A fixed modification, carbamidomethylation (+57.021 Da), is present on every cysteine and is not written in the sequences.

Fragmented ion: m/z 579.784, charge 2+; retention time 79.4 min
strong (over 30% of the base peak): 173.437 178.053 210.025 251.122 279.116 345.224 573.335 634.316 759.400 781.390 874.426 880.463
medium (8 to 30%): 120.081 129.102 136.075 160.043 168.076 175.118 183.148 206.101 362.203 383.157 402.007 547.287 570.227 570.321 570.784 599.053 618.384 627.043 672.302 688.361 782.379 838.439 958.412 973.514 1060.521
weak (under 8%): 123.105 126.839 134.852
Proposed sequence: MFVFSGQSGAK
Conf.: almost certain
Other contenders: n/a
Formula: C52H79N13O15S
Theoretical neutral mass: 1157.5539 Da
Intensity explained: 37%
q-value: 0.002
Explained peaks:
362.203	y4
547.287	y6
634.316	y7
781.390	y8
880.463	y9
279.116	b2
129.102	y1-H2O
251.122	a2
570.784	precursor-H2O^2+
120.081	Imm-F

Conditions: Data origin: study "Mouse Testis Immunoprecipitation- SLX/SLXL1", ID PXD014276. The sample was sourced from Mus musculus. Immunoprecipitation of SLX/SLXL1 from mouse testis lysate followed by mass spectrometry. Testes from wild type, Slx knockout, Slxl1 knockout and double knockout males were compared to identify interacting proteins. Experimental condition: material: testis lysate; treatment: SLX/SLXL1 antibody immunoprecipitation. For digestion, trypsin was used. Note that fragmentation was by HCD.